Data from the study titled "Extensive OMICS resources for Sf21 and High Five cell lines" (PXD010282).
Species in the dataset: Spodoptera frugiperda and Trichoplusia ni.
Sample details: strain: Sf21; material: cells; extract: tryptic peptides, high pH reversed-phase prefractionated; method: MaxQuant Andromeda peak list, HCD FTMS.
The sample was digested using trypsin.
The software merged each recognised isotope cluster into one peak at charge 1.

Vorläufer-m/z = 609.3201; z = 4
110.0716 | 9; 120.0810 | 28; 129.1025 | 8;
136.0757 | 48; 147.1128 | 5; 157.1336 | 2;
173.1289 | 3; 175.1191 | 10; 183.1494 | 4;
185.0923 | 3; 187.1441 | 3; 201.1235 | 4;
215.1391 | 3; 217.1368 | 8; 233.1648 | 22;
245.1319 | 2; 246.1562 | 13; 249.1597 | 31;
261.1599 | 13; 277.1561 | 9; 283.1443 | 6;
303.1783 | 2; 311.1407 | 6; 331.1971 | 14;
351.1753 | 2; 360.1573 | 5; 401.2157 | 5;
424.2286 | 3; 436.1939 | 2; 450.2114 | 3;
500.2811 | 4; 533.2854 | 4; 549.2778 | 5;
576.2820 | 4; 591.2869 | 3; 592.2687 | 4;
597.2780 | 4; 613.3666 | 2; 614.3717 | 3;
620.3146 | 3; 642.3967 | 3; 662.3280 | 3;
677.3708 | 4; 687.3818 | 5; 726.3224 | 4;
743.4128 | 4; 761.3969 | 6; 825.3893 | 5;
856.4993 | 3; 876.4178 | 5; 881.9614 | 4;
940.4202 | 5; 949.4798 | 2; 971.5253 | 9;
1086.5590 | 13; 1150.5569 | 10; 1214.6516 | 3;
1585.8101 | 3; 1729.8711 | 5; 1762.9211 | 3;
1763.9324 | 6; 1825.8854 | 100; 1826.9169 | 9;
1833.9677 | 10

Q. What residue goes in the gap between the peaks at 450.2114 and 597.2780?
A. The peaks are 147.0666 apart, matching phenylalanine (F) with residue mass 147.0684.

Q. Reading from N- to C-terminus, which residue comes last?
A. R, arginine.

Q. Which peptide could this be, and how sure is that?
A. LYFIAPSGHGLKPLDVEFM[+15.9949]QR
Probability: 0.99

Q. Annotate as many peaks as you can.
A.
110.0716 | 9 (immonium H); 120.0810 | 28 (immonium F); 129.1025 | 8 (unassigned);
136.0757 | 48 (immonium Y); 147.1128 | 5 (unassigned); 157.1336 | 2 (unassigned);
173.1289 | 3 (unassigned); 175.1191 | 10 (y1); 183.1494 | 4 (unassigned);
185.0923 | 3 (unassigned); 187.1441 | 3 (unassigned); 201.1235 | 4 (unassigned);
215.1391 | 3 (unassigned); 217.1368 | 8 (unassigned); 233.1648 | 22 (unassigned);
245.1319 | 2 (unassigned); 246.1562 | 13 (unassigned); 249.1597 | 31 (a2);
261.1599 | 13 (unassigned); 277.1561 | 9 (b2); 283.1443 | 6 (unassigned);
303.1783 | 2 (y2); 311.1407 | 6 (unassigned); 331.1971 | 14 (unassigned);
351.1753 | 2 (unassigned); 360.1573 | 5 (unassigned); 401.2157 | 5 (unassigned);
424.2286 | 3 (b3); 436.1939 | 2 (int. PSGHG); 450.2114 | 3 (y3);
500.2811 | 4 (unassigned); 533.2854 | 4 (y4-CH4SO); 549.2778 | 5 (int. PSGHGL);
576.2820 | 4 (unassigned); 591.2869 | 3 (unassigned); 592.2687 | 4 (unassigned);
597.2780 | 4 (y4); 613.3666 | 2 (unassigned); 614.3717 | 3 (unassigned);
620.3146 | 3 (unassigned); 642.3967 | 3 (unassigned); 662.3280 | 3 (y5-CH4SO);
677.3708 | 4 (unassigned); 687.3818 | 5 (b6-H2O); 726.3224 | 4 (y5);
743.4128 | 4 (unassigned); 761.3969 | 6 (y6-CH4SO); 825.3893 | 5 (y6);
856.4993 | 3 (unassigned); 876.4178 | 5 (y7-CH4SO); 881.9614 | 4 (unassigned);
940.4202 | 5 (y7); 949.4798 | 2 (y17(2+)); 971.5253 | 9 (unassigned);
1086.5590 | 13 (y9-CH4SO); 1150.5569 | 10 (y9); 1214.6516 | 3 (y10-CH4SO);
1585.8101 | 3 (y13); 1729.8711 | 5 (y15); 1762.9211 | 3 (y16-CH4SO);
1763.9324 | 6 (unassigned); 1825.8854 | 100 (unassigned); 1826.9169 | 9 (y16);
1833.9677 | 10 (y17-CH4SO)

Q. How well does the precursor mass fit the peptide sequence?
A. The error is -0.1 ppm relative to the theoretical m/z of 609.3201.